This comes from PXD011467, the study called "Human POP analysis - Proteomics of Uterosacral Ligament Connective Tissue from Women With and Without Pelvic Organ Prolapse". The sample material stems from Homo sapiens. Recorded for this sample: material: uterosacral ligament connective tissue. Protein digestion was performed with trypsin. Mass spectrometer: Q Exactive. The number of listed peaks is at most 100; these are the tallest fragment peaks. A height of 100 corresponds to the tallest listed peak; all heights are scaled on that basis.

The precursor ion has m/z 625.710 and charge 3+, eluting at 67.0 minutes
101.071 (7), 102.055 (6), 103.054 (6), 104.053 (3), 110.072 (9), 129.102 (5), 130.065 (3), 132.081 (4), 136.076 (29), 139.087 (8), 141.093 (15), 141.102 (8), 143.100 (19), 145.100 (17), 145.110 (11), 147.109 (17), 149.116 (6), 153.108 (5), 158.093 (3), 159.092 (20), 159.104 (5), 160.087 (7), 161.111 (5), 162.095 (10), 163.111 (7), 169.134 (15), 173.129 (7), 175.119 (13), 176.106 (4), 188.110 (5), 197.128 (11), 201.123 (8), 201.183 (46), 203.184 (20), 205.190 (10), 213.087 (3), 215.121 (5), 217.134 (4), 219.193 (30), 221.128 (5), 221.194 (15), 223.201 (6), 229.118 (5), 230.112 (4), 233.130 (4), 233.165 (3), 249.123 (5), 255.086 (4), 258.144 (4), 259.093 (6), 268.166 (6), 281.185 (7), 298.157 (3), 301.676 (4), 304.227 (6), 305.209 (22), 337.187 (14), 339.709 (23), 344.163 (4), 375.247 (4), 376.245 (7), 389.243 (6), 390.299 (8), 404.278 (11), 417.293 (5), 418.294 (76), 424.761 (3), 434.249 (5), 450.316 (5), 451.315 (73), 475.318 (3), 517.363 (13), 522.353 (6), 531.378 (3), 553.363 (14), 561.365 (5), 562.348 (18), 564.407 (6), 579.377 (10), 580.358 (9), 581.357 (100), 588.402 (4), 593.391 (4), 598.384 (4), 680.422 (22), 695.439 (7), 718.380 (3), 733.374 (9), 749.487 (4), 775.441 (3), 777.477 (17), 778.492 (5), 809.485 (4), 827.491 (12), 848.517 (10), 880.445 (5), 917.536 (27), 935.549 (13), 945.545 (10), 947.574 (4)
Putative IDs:
#1 [iTRAQ8plex]-LYPVASLFTQK[iTRAQ8plex], 99%
Modifications: an iTRAQ 8-plex tag on the N-terminus and an iTRAQ 8-plex tag on K11 | Monoisotopic mass: 1874.1127 Da | Share of listed intensity explained: 43% | Cleavages seen: 9 of 10 | Protein: Pyruvate dehydrogenase phosphatase regulatory subunit, mitochondrial (PDPR, Q8NCN5) | Position in protein: 855-865 | Organism: Homo sapiens | Order not shown by the fragments: P3-V4
Peak annotations: 451.315 is y_1, 579.377 is y_2, 680.422 is y_3, 827.491 is y_4, 418.294 is b_1, 581.357 is b_2, 777.477 is b_4, 848.517 is b_5, 935.549 is b_6, 561.365 is y_2-H2O, 562.348 is y_2-NH3, 809.485 is y_4-H2O, 917.536 is b_6-H2O, 390.299 is a_1, 553.363 is a_2, 749.487 is a_4, 258.144 is int. VAS, 268.166 is int. PVA, 101.071 is imm Q, 136.076 is imm Y, 305.209 is whole tag